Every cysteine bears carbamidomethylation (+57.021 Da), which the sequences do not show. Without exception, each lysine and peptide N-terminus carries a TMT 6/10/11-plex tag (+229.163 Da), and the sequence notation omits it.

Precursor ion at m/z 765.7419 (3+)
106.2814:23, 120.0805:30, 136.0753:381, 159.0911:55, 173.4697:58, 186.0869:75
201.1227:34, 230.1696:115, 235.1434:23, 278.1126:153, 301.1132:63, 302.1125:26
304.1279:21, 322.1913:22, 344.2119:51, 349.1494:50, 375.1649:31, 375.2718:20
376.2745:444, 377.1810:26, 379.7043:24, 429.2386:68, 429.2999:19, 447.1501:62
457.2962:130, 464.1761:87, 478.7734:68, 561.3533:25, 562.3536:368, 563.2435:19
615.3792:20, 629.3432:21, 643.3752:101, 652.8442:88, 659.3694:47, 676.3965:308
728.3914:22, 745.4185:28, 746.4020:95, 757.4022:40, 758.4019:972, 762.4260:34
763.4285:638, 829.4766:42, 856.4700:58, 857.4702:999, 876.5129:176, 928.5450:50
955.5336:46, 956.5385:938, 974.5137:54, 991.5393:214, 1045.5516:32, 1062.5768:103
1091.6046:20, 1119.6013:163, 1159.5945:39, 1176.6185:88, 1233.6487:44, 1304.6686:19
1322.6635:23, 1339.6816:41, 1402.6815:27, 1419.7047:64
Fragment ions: 857.4702 -> b5+, 758.4019 -> b4+, 956.5385 -> b6+, 763.4285 -> y4+, 376.2745 -> y1+, 136.0753 -> immonium Y, 562.3536 -> y2+, 676.3965 -> y3+, 991.5393 -> y6+, 876.5129 -> y5+, 1119.6013 -> b7+, 278.1126 -> internal YN, 457.2962 -> b2+, 230.1696 -> whole tag, 1062.5768 -> y7+, 643.3752 -> b3+, 746.4020 -> y4-NH3+, 1176.6185 -> y8+, 464.1761 -> internal YNAD, 186.0869 -> internal NA, 1419.7047 -> b10+, 301.1132 -> internal NAD, 159.0911 -> immonium W, 974.5137 -> y6-NH3+, 344.2119 -> b1+, 928.5450 -> a6+, 349.1494 -> internal YNA, 659.3694 -> y3-NH3+, 1233.6487 -> b8+, 829.4766 -> a5+, 1339.6816 -> y9+, 1159.5945 -> y8-NH3+, 201.1227 -> internal LS, 1045.5516 -> y7-NH3+, 745.4185 -> y4-H2O+, 1402.6815 -> b10-NH3+, 302.1125 -> internal WD, 377.1810 -> internal VYN, 1322.6635 -> y9-NH3+, 1091.6046 -> a7+, 615.3792 -> a3+, 429.2999 -> a2+
Likeliest peptide: NLWDVVYNADLSNWK
Match confidence: 0.99
PTMs: only the fixed ones | Precursor error: -2.7 ppm | Intensity explained: 90% | Bond coverage: 14 of 14 | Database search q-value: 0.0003 | Protein match: Protein transport protein SEC31 (CTHT_0002660, G0RZE3) | Residues: 616-630 | Order not fixed by the main ion series: none

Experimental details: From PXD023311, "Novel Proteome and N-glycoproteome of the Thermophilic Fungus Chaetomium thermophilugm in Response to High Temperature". Sample from Thermochaetoides thermophila. Sample details: strain: CGMCC 3.17990; material: mycelium; medium: CCM medium; time: 3 days growth; temperature: 30, 50 and 55 °C mixed in one TMT set; fraction: 18. The enzyme used for digestion was trypsin. The peptide ions were fragmented by HCD; the mass spectrometer was Q Exactive Plus.